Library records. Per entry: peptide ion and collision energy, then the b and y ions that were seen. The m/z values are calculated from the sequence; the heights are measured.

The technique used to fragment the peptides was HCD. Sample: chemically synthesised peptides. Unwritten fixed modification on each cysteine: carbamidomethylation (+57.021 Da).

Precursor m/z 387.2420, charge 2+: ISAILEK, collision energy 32
147.113[26] y1
201.123[16] b2
272.160[69] b3
276.155[43] y2
385.245[18] b4
389.239[64] y3
502.324[19] y4
573.361[32] y5
660.393[100] y6

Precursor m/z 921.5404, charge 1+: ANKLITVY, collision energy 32
182.081[1] y1
186.087[5] b2
281.150[3] y2
314.182[31] b3
427.266[100] b4
540.350[43] b5
641.398[12] b6
736.460[2] y6
740.466[13] b7

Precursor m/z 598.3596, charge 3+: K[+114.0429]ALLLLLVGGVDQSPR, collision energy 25
175.119[1] y1
272.172[4] y2
301.648[1] y5(2+)
359.204[7] y3
379.693[3] y7(2+)
383.763[7] b6(2+)
408.204[7] y8(2+)
427.266[3] b3
440.305[20] b7(2+)
457.738[16] y9(2+)
487.262[9] y4
489.839[8] b8(2+)
514.280[3] y10(2+)
518.350[3] b9(2+)
540.350[3] b4
546.861[3] b10(2+)
602.289[25] y5
653.434[13] b5
701.358[8] y6
758.379[30] y7
761.454[1] b14(2+)
766.519[55] b6
815.401[100] y8
879.603[59] b7
914.469[23] y9
978.671[8] b8
1027.553[3] y10
1035.693[2] b9
1092.714[4] b10

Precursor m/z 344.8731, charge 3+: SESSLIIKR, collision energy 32
175.119[52] y1
217.082[15] b2
265.195[13] y4(2+)
303.214[27] y2
321.737[10] y5(2+)
365.253[7] y6(2+)
408.769[7] y7(2+)
416.298[94] y3
529.382[100] y4
642.466[31] y5
729.498[15] y6
816.530[5] y7

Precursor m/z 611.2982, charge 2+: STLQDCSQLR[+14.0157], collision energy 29
189.087[17] b2
189.135[8] y1
302.171[4] b3
302.219[9] y2
339.174[2] y5(2+)
430.277[6] y3
460.716[14] y7(2+)
517.258[14] y8(2+)
517.309[10] y4
545.257[3] b5
677.340[31] y5
792.367[100] y6
920.425[63] y7
1033.510[23] y8

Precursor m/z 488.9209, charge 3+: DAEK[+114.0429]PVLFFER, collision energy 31
175.119[14] y1
187.071[15] b2
226.119[3] y3(2+)
299.653[7] y4(2+)
304.162[11] y2
316.114[6] b3
451.230[60] y3
454.255[3] y7(2+)
558.252[13] b4
575.324[7] y8(2+)
598.298[100] y4
655.305[3] b5
711.382[48] y5
754.373[20] b6
810.451[7] y6
867.457[7] b7
907.504[26] y7

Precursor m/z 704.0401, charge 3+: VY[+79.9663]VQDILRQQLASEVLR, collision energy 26
175.119[3] y1
343.105[50] b2
387.271[2] y3
442.174[21] b3
516.314[2] y4
522.296[3] y9(2+)
534.268[8] b8(2+)
570.232[8] b4
598.297[4] b9(2+)
600.346[22] y10(2+)
603.346[13] y5
656.888[31] y11(2+)
662.326[20] b10(2+)
674.383[27] y6
685.259[9] b5
713.430[24] y12(2+)
718.869[12] b11(2+)
754.387[4] b12(2+)
770.944[46] y13(2+)
787.467[14] y7
798.343[6] b6
834.973[52] y14(2+)
884.507[100] y15(2+)
911.427[4] b7
915.526[5] y8
1006.022[31] y16(2+)
1043.584[5] y9
1067.529[6] b8
1195.587[3] b9

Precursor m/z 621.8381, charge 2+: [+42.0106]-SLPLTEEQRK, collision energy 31
243.134[1] b2
303.214[1] y2
340.187[8] b3
395.706[3] y6(2+)
431.272[4] y3
452.248[3] y7(2+)
453.271[1] b4
500.775[100] y8(2+)
557.317[10] y9(2+)
560.315[5] y4
689.358[8] y5
790.405[22] y6
903.489[10] y7
1000.542[35] y8

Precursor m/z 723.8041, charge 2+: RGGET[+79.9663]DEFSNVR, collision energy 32
175.119[66] y1
214.130[21] b2
400.194[30] b4
475.262[18] y4
622.331[42] y5
696.235[23] b6
751.373[100] y6
825.277[20] b7
866.400[69] y7

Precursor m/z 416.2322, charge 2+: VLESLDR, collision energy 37
175.119[88] y1
213.160[18] b2
290.146[11] y2
403.230[9] y3
490.262[65] y4
619.305[100] y5
732.389[38] y6

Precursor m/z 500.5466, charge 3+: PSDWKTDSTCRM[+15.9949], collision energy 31
166.053[57] y1
185.092[17] b2
292.120[3] y4(2+)
300.119[23] b3
307.650[4] b5(2+)
358.174[5] b6(2+)
415.688[19] b7(2+)
482.185[14] y3
486.198[9] b4
507.721[17] y8(2+)
583.233[15] y4
600.760[34] y9(2+)
614.293[6] b5
658.274[26] y10(2+)
670.265[48] y5
701.790[100] y11(2+)
785.292[23] y6
886.339[39] y7
1014.434[5] y8

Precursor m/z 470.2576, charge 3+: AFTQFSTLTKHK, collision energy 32
147.113[27] y1
219.113[57] b2
257.161[4] y4(2+)
284.172[73] y2
313.703[5] y5(2+)
320.160[7] b3
364.227[6] y6(2+)
407.743[12] y7(2+)
412.267[19] y3
448.219[2] b4
481.277[35] y8(2+)
513.314[59] y4
545.306[16] y9(2+)
595.830[68] y10(2+)
626.398[32] y5
631.830[1] b11(2+)
669.364[9] y11(2+)
727.446[35] y6
814.478[70] y7
961.547[100] y8
1089.605[4] y9

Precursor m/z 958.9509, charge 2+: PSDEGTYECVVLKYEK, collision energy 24
147.113[19] y1
276.155[25] y2
300.119[35] b3
429.162[49] b4
439.219[100] y3
486.183[13] b5
567.314[60] y4
587.231[23] b6
680.398[62] y5
744.874[14] y12(2+)
750.294[16] b7
779.466[40] y6
809.395[57] y13(2+)
821.377[12] b14(2+)
866.909[56] y14(2+)
878.535[12] y7
879.337[17] b8
885.898[61] b15(2+)
910.425[34] y15(2+)
1038.565[48] y8
1138.436[23] b10
1167.608[46] y9
1237.504[31] b11
1330.671[50] y10
1350.588[31] b12
1431.719[30] y11
1478.683[21] b13
1488.740[42] y12
1617.783[16] y13
1641.746[13] b14